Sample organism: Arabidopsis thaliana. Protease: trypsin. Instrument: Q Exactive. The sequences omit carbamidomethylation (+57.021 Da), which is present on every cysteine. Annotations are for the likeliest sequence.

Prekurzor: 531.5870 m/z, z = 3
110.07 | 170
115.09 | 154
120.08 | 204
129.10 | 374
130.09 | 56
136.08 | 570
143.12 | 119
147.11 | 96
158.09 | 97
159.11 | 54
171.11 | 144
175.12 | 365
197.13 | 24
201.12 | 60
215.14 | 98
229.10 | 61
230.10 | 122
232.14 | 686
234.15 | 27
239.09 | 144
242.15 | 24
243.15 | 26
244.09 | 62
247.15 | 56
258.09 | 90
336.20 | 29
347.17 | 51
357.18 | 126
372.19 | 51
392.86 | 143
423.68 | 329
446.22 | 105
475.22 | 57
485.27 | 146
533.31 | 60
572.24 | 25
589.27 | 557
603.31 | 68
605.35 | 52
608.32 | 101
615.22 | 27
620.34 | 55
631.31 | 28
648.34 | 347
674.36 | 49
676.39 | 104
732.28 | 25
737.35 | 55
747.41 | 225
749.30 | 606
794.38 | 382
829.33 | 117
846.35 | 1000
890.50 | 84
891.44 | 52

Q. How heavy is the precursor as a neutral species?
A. The m/z less the proton mass (1.00728), all multiplied by 3, is 1591.739 Da.

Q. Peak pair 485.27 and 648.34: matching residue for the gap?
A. Delta = 163.07; match: tyrosine (Y) (residue mass 163.06).

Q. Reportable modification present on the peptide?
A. No reportable modification.

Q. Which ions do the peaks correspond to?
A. 175.12 -> y_1 +R, 232.14 -> y_2 +G, 347.17 -> y_3 +D, 475.22 -> y_4 +Q, 589.27 -> y_5 +N, 749.30 -> y_6 +C, 846.35 -> y_7 +P, 423.68 -> y_7^2, 243.15 -> b_2 +KN, 372.19 -> b_3 +E, 485.27 -> b_4 +L, 648.34 -> b_5 +Y, 747.41 -> b_6 +V, 158.09 -> y_1-17, 572.24 -> y_5-17, 732.28 -> y_6-17, 829.33 -> y_7-17, 631.31 -> b_5-17, 620.34 -> a_5, 197.13 -> internal VP, 230.10 -> internal PC-28, 244.09 -> internal NE, 258.09 -> internal PC, 357.18 -> internal NEL, 615.22 -> internal PCNQD, 136.08 -> Imm-Y

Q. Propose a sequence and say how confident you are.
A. KNELYVPCNQDGR (0.99)

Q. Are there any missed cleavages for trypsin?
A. 1 (after K1).

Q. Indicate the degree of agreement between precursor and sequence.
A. Theoretical m/z 531.5877; mass error -1.3 ppm.